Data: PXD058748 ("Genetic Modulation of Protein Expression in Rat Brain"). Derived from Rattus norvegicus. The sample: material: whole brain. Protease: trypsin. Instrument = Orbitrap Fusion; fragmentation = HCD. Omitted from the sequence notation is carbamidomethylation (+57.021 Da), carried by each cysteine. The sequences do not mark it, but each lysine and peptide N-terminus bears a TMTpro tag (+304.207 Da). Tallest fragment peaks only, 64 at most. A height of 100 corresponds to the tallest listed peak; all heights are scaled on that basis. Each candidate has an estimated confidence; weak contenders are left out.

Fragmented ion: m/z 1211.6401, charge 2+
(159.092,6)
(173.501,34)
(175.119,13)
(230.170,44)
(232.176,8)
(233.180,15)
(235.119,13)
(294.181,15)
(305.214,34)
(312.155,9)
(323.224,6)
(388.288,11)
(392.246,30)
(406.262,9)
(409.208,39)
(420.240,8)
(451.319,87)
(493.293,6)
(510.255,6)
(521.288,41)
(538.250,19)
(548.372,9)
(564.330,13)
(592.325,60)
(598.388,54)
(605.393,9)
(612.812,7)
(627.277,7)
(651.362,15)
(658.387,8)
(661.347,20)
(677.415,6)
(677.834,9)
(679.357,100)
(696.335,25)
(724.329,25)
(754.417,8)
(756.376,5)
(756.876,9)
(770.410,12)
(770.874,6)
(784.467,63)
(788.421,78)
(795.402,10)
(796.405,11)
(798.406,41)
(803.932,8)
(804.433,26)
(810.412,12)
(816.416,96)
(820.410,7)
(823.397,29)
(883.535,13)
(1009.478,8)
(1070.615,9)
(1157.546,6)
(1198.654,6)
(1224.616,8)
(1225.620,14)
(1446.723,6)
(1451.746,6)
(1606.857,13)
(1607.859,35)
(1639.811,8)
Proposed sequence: SEASHPPVDEWVWFK (prob. 0.99)
Mods: only the fixed ones | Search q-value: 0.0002 | Protein: Basigin (Bsg, P26453)
Peaks accounted for: 679.357 [b4]; 816.416 [b5]; 451.319 [y1]; 788.421 [a5]; 784.467 [y3]; 592.325 [b3]; 598.388 [y2]; 798.406 [b5-H2O]; 521.288 [b2]; 409.208 [int(PPVD)]; 305.214 [intact tag]; 392.246 [b1]; 724.329 [int(PPVDEW)]; 661.347 [b4-H2O]; 538.250 [int(PPVDE)]; 294.181 [int(PPV)]; 651.362 [a4]; 235.119 [int(HP)]; 883.535 [y4]; 1606.857 [y10]; 564.330 [a3]; 312.155 [int(PVD)]; 803.932 [y10(2+)]; 1224.616 [b9]; 627.277 [int(PVDEW)]; 612.812 [b9(2+)]; 493.293 [a2]; 1198.654 [y6]; 159.092 [Imm-W]